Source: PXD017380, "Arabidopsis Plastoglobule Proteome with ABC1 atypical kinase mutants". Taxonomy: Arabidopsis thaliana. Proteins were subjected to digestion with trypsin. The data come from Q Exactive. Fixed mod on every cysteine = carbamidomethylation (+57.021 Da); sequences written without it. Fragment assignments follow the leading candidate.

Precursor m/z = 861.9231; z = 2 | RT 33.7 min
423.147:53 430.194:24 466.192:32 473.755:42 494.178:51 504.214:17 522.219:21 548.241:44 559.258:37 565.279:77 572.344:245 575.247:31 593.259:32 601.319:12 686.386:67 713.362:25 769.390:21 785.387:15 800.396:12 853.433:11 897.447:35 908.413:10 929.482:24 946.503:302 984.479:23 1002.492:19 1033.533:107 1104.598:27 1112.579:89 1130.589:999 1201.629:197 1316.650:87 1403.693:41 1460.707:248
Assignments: {"572.34": "y5", "686.39": "y6 +N", "946.50": "y8 +PY", "473.76": "y8++", "1033.53": "y9 +S", "1130.59": "y10 +P", "1201.63": "y11 +A", "601.32": "y11++", "1316.65": "y12 +D", "1403.69": "y13 +S", "1460.71": "y14 +G", "522.22": "b5", "593.26": "b6 +A", "929.48": "y8-NH3", "1112.58": "y10-H2O", "504.21": "b5-H2O", "575.25": "b6-H2O", "559.26": "internal PSPYN", "713.36": "internal PYNPLQ"}
Top hit: VYGSDAPSPYNPLQSK (99%)
Calculated monoisotopic mass: 1721.8261 Da | Share of listed intensity explained: 85% | Cleavages seen: 9 of 15 | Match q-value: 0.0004 | Measured neutral mass: 1721.832 Da | Termini: one end was not made by the enzyme | Residues whose order the peaks leave open: V1-Y2, P9-Y10, P12-K16